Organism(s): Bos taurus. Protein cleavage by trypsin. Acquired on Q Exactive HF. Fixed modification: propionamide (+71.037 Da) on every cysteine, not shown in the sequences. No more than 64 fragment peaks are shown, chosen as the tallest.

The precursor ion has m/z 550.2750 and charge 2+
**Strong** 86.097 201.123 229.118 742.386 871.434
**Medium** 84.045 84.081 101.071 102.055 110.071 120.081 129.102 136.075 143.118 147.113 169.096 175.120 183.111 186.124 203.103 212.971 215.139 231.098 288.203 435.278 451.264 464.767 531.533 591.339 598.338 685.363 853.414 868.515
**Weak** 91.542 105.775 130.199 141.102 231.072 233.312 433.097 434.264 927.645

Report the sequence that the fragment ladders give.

For the precursor at m/z 550.2750 in charge state 2+, the neutral mass is 1098.535 Da.

y series read C-terminus first; origin at water plus a proton (19.018):
y1 175.120: +156.102 = R
y2 288.203: +113.083 = L/I
y3 451.264: +163.061 = Y
y4 598.338: +147.074 = F
y5 685.363: +87.025 = S
y6 742.386: +57.023 = G
y7 871.434: +129.048 = E
Interval from the last y ion to the full peptide (MH+): 228.11 = possibly D + L/I, or E + V, or M + P

These steps get as far as (228.11 Da)EGSFYLR, leaving the gaps open. I and L are not distinguished.

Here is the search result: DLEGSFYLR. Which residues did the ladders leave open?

Gap 228.11 -> DL (228.111)
Its calculated mass is 1098.535 Da, and the precursor gives 1098.535.

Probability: 99%
Peak assignments: {"175.12": "y1", "288.20": "y2", "451.26": "y3", "598.34": "y4", "685.36": "y5", "742.39": "y6", "871.43": "y7", "229.12": "b2", "853.41": "y7-H2O", "201.12": "a2", "84.05": "immonium E-H2O", "86.10": "immonium L/I", "102.06": "immonium E", "120.08": "immonium F", "136.08": "immonium Y"}